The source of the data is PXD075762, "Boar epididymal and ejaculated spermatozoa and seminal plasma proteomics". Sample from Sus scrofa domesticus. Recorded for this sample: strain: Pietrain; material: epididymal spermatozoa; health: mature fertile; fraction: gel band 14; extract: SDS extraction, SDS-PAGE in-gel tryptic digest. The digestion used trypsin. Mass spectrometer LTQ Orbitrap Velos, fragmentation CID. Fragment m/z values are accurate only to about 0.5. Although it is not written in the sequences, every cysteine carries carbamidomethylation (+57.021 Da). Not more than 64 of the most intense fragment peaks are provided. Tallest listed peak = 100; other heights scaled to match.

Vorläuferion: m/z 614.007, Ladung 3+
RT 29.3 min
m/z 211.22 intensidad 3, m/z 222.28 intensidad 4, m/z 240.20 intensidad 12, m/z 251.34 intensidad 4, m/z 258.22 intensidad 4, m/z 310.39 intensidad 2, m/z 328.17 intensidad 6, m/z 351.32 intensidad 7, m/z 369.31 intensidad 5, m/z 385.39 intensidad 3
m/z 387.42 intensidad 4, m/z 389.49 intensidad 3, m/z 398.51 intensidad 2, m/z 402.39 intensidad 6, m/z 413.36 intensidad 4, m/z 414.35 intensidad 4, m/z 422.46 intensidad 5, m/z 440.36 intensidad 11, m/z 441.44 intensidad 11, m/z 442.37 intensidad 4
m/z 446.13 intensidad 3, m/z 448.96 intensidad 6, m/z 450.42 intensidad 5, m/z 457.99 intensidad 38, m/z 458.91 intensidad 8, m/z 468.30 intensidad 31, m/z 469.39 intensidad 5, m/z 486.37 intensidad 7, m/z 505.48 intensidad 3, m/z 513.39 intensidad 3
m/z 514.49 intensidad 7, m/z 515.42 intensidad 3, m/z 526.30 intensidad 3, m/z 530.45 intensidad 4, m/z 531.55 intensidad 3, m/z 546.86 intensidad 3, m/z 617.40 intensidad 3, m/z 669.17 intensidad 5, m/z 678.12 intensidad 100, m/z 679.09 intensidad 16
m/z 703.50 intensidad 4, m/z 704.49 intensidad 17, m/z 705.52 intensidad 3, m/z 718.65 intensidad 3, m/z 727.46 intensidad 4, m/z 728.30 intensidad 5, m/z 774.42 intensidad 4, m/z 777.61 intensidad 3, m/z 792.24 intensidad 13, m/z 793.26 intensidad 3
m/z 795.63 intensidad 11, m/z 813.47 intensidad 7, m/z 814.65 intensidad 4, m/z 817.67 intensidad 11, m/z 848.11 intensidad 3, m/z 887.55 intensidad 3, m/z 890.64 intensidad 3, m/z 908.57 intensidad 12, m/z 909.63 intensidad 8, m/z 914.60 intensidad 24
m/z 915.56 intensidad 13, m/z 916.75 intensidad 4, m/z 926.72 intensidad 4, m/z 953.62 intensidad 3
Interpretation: EKEVPTEIPLSSKPSAK
Confidence: firm, 99%
Theoretical neutral mass: 1838.9989 Da; Intensity explained: 65%; Backbone bonds with an ion: 10 of 16; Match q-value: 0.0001; Observed mass: 1838.999 Da; Order not shown by the fragments: E1-K2, P5-E7, P14-K17
Labelled peaks:
y4+	402.39
y5+	530.45
y6+	617.40
y7+	704.49
y8+	817.67
y9+	914.60
y9++	457.99
y10++	514.49
y13++	678.12
y14++	727.46
y15++	792.24
b2+	258.22
b3+	387.42
b4+	486.37
b7+	813.47
b8+	926.72
b2-H2O+	240.20
b3-H2O+	369.31
b4-H2O+	468.30
b8-H2O+	908.57
y7+ 13C	705.52
b7+ 13C	814.65
b8-H2O+ 13C	909.63
y9+ 13C	915.56